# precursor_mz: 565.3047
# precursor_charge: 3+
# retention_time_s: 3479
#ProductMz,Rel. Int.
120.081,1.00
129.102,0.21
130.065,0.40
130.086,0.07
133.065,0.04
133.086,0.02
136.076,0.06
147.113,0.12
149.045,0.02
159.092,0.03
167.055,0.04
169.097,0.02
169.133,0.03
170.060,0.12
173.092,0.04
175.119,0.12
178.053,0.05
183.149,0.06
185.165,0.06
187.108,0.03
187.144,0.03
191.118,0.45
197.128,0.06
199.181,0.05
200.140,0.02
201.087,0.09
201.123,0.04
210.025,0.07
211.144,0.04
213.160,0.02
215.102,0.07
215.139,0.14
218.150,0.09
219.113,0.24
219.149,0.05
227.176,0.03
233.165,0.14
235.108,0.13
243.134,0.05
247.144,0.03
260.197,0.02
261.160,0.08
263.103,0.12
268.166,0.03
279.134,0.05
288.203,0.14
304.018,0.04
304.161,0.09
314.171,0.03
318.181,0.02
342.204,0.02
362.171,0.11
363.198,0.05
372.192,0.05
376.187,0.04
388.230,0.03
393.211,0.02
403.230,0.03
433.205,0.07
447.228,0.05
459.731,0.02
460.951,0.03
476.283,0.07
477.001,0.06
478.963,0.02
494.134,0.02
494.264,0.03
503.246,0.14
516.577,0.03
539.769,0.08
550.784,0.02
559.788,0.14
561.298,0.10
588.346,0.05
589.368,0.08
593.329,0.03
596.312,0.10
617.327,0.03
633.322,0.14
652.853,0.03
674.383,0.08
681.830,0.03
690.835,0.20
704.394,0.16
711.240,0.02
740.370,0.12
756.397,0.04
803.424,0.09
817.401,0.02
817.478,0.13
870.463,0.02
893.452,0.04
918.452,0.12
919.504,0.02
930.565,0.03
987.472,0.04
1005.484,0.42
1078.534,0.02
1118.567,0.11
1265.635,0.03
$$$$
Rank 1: ELFLLGQHYVFEAK 99%
Mods: none
Molecular formula: C82H120N18O21
Precursor mass error: +2.8 ppm
Explained intensity: 27%
Backbone bonds with an ion: 10 of 13
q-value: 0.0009
Organism: Homo sapiens
Fragment matches: 147.113: y1 +K; 218.150: y2 +A; 494.264: y4 +FE; 593.329: y5 +V; 756.397: y6 +Y; 893.452: y7 +H; 447.228: y7++; 1078.534: y9 +GQ; 539.769: y9++; 596.312: y10++ +L; 652.853: y11++ +L; 243.134: b2 +EL; 129.102: y1-H2O; 130.086: y1-NH3; 200.140: y2-H2O; 201.123: y2-NH3; 372.192: b3-H2O; 215.139: a2; 376.187: int(VFE); 120.081: Imm-F; 136.076: Imm-Y

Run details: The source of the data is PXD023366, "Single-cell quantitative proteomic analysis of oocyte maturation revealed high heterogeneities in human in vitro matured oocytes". The sample comes from Homo sapiens. Sample conditions: material: oocyte (single cell); time: metaphase II; treatment: in vivo maturation. Digestion protease: trypsin. Spectra were recorded on Q Exactive HF using HCD fragmentation.